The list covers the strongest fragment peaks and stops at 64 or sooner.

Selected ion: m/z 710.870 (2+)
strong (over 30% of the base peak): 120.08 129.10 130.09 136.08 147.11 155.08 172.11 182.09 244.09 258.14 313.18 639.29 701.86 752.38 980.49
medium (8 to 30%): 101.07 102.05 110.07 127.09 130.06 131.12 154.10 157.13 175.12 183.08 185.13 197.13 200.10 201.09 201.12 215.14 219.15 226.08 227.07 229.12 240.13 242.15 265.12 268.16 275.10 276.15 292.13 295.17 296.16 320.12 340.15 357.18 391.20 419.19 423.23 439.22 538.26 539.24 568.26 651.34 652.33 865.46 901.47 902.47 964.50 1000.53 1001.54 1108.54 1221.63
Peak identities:
147.11	y1
276.15	y2
439.22	y3
568.26	y4
639.29	y5
752.38	y6
865.46	y7
980.49	y8
1108.54	y9
1221.63	y10
200.10	b2
313.18	b3
129.10	y1-H2O
130.09	y1-NH3
258.14	y2-H2O
182.09	b2-H2O
183.08	b2-NH3
295.17	b3-H2O
296.16	b3-NH3
423.23	b4-H2O
538.26	b5-H2O
539.24	b5-NH3
651.34	b6-H2O
652.33	b6-NH3
964.50	b9-H2O
101.07	a1
172.11	a2
701.86	precursor-H2O(2+)
157.13	int AL-CO
185.13	int AL
201.09	int AE
201.12	int DL-CO
229.12	int DL
242.15	int LQ
244.09	int QD
357.18	int LQD
102.05	immonium E
136.08	immonium Y
Candidate peptides:
* QALQDLLAEYEK: 0.99
Formula: C63H101N15O22
Bonds covered: 10 of 11
Taxon: Brugia malayi
Measured neutral mass: 1419.725 Da

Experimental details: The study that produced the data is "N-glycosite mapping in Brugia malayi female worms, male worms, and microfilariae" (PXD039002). The specimen is from Brugia malayi. Worm lysis in SDS/DTT, FASP trypsin digestion, optional Fbs1-GYR N-glycopeptide enrichment, PNGase F deglycosylation in 18O water; nanoLC C18 (Aurora 25 cm) 180 min gradient, Q Exactive, top-10 stepped-energy HCD, technical triplicates. Experimental condition: material: microfilariae; time: microfilariae; treatment: PNGase F deglycosylation in 18O water; extract: total tryptic peptides (no enrichment). Proteins were proteolysed with trypsin. MS/MS on Q Exactive, fragmentation by HCD.